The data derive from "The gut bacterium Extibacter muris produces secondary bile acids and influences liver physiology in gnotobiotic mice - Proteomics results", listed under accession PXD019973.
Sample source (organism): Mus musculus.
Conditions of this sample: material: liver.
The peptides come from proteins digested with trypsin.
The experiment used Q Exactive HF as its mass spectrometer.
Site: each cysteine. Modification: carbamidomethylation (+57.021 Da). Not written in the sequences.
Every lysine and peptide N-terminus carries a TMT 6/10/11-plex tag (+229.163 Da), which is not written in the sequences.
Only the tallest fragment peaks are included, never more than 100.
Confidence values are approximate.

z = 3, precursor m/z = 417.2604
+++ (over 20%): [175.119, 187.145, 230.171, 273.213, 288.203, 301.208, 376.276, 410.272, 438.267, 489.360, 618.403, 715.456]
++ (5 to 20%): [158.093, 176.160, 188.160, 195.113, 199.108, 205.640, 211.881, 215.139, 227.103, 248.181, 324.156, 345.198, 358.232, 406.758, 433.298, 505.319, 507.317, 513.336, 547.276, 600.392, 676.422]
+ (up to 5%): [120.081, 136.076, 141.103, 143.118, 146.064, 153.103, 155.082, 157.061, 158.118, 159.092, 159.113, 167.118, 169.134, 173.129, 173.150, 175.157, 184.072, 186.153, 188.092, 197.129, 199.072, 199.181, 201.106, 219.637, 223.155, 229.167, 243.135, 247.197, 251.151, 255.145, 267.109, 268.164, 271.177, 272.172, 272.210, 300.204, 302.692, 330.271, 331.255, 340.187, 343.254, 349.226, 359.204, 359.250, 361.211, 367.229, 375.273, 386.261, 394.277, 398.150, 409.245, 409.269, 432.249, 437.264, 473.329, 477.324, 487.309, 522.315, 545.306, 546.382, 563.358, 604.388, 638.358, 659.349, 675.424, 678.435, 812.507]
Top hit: AHPPELK (near certain, 99%)
Modifications: only the fixed ones | Molecular formula: C52[13C]8H98N12[15N]2O14 | Theoretical neutral mass: 1248.7596 Da | Share of listed intensity explained: 65% | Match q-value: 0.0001 | Protein: Small nuclear ribonucleoprotein G (Snrpg, P62309) | Precursor neutral mass: 1248.759 Da
Fragment annotation:
167.12	internal-PP-CO
195.11	internal-PP
199.11	internal-PE-CO
215.14	internal-EL-CO
219.64	b2++
227.10	internal-PE
230.17	whole tag
243.14	internal-EL
268.16	b3++
273.21	a1
301.21	b1
324.16	internal-PPE
340.19	internal-PEL
349.23	y4-H2O++
358.23	y4++
359.25	y1-NH3
376.28	y1
406.76	y5++
410.27	a2
438.27	b2
489.36	y2
600.39	y3-H2O
618.40	y3
715.46	y4
812.51	y5